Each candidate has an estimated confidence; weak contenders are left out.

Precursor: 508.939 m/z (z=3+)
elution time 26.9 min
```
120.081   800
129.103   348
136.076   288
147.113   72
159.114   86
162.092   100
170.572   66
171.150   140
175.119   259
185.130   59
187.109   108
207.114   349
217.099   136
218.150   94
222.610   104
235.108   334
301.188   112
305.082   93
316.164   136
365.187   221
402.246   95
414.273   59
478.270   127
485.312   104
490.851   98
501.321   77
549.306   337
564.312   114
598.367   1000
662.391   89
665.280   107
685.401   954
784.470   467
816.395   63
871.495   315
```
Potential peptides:
  VVKDEYELAIM[Oxidation]AK | 0.99
Chemical formula: C68H113N15O22S
Source protein: Xaa-Pro aminopeptidase (SMACR_04549, A0A8S8ZHE1)
Precursor neutral mass: 1523.795 Da
Residues the ladder does not order: V1-E7
Marked peaks: y1-18 (129.10) | imm Y (136.08) | y1 (147.11) | a2 (171.15) | y2 (218.15) | y3-64 (301.19) | y3 (365.19) | y4-64 (414.27) | y4 (478.27) | y5-64 (485.31) | y5 (549.31) | y6 (662.39)
Probable co-eluting peptide: FSVSPVVQR (2+, m/z 509.79): y1 (175.12) | b2 (235.11) | y3 (402.25) | y5 (598.37) | y6 (685.40) | y7 (784.47) | y8 (871.50)

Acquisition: The sample derives from Sordaria macrospora. The sample: genotype: wild type; medium: SWG medium. The digesting enzyme was trypsin. Instrument = Q Exactive HF; fragmentation = HCD.